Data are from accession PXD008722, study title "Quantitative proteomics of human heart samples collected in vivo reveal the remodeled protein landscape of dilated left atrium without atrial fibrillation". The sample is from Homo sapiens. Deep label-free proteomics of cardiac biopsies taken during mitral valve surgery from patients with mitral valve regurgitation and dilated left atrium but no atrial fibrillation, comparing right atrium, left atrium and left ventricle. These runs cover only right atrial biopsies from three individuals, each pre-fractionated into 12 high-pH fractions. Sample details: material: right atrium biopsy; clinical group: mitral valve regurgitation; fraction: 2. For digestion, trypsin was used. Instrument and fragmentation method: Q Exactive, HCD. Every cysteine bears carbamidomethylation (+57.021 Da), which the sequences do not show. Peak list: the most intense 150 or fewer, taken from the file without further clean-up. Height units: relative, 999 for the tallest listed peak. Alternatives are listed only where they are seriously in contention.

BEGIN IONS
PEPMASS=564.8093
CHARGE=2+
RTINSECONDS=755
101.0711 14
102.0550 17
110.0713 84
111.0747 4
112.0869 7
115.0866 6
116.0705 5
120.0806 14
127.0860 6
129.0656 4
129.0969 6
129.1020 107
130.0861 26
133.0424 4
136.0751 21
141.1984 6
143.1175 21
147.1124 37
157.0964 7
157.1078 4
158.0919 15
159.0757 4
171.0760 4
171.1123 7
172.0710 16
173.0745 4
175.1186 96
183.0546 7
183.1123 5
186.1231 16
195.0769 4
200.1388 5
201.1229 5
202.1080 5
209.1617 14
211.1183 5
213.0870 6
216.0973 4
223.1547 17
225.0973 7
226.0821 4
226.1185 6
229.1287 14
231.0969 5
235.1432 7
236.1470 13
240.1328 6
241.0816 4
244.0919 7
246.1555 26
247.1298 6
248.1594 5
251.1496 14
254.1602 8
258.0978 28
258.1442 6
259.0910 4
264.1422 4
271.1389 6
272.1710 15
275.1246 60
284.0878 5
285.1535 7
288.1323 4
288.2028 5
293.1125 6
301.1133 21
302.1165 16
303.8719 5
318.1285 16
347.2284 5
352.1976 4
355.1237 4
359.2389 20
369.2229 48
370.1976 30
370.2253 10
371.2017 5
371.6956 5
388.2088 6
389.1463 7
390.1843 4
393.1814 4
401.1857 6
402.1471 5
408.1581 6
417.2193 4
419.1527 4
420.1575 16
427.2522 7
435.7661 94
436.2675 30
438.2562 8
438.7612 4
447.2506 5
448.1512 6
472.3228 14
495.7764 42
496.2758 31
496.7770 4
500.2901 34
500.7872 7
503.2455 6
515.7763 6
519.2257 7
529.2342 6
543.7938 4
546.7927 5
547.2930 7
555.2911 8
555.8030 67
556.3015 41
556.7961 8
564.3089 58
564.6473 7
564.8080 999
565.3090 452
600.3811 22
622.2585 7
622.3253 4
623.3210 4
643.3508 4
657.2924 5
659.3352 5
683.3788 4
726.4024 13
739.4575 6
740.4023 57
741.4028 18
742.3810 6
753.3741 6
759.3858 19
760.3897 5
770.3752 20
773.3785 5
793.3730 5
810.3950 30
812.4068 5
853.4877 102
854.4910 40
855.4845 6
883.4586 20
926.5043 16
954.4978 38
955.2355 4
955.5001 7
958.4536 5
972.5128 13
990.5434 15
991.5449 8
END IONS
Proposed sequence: EENRQILAR (99%)
Elemental formula: C46H81N17O16
Monoisotopic mass: 1127.6047 Da
Explained intensity: 58%
Protein: cAMP-dependent protein kinase type I-beta regulatory subunit (PRKAR1B, P31321)
Species: Homo sapiens
Explained peaks: 564.8080 = prec²⁺, 565.3090 = prec²⁺ iso1, 175.1186 = y1, 435.7661 = y7²⁺, 555.8030 = prec-H2O²⁺, 556.3015 = prec-H2O²⁺ iso1, 954.4978 = b8, 500.2901 = y8²⁺, 436.2675 = y7²⁺ iso1, 246.1555 = y2, 600.3811 = y5, 359.2389 = y3, 770.3752 = b6, 883.4586 = b7, 102.0550 = a1, 926.5043 = a8, 158.0919 = y1-NH3, 472.3228 = y4, 101.0711 = imm(Q), 229.1287 = y2-NH3, 112.0869 = imm(R-NH3), 500.7872 = y8²⁺ iso1, 427.2522 = y7-NH3²⁺, 955.5001 = b8 iso1, 742.3810 = a6, 739.4575 = y6-NH3, 529.2342 = b4, 657.2924 = b5, 231.0969 = a2, 241.0816 = b2-H2O, 259.0910 = b2, 157.1078 = y1-H2O, 355.1237 = b3-H2O